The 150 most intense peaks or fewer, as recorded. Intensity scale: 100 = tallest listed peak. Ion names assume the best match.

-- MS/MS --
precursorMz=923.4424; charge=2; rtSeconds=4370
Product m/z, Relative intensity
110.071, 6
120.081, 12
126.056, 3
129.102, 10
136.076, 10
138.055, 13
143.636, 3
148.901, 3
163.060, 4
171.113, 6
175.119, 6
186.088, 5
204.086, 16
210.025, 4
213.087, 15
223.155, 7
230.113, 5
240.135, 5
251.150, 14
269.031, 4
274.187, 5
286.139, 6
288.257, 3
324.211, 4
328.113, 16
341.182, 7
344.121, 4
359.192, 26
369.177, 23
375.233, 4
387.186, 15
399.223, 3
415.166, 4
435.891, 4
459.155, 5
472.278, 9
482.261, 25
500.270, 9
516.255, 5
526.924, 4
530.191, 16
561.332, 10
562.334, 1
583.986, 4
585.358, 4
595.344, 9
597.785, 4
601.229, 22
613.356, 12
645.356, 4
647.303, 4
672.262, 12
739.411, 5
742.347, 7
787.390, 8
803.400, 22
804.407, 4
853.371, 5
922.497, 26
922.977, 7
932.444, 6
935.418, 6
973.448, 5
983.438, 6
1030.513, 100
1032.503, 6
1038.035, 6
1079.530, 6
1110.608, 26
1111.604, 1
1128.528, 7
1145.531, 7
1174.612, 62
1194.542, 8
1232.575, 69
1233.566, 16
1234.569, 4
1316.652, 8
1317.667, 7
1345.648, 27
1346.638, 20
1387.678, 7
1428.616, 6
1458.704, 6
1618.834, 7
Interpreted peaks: y(1) = 175.119; y(2) = 274.187; y(10) = 1174.612; b(2) = 213.087; b(3) = 328.113; b(4) = 459.155; b(5) = 530.191; b(6) = 601.229; b(7) = 672.262; y(7)-CH4SO = 787.390; y(10)-CH4SO = 1110.608; y(10)-CH4SO iso1 = 1111.604
Call: DPDMAAAPILVM(ox)ESDVR
How sure: secure, 99%
PTMs: oxidation on M12 | Molecular formula: C77H128N20O28S2 | Explained intensity: 20% | Bond coverage: 8 of 16 | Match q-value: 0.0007 | Order not fixed by the main ion series: D1-P2, P8-D15

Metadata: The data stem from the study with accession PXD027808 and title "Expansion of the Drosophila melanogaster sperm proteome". The sample was taken from Drosophila melanogaster. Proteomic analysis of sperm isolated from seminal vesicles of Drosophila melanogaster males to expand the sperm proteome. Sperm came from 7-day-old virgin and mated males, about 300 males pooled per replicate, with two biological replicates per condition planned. Enzyme used for proteolysis: trypsin. The data come from Q Exactive.